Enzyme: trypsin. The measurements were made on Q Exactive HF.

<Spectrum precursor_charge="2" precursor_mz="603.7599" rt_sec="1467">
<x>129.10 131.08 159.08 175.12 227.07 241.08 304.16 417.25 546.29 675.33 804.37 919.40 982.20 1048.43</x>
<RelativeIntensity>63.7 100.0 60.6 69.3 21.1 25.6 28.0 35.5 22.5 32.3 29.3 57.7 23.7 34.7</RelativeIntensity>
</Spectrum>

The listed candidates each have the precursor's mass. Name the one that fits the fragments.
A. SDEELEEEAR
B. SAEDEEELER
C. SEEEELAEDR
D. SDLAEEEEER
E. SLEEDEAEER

Answer: B, SAEDEEELER. Ion types: b and y; matched: 1 for A, 9 for B, 1 for C, 2 for D and 2 for E.

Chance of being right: 99%
Labelled peaks:
ion	m/z
y1+	175.12
y2+	304.16
y3+	417.25
y4+	546.29
y5+	675.33
y6+	804.37
y7+	919.40
y8+	1048.43
b2+	159.08
a2+	131.08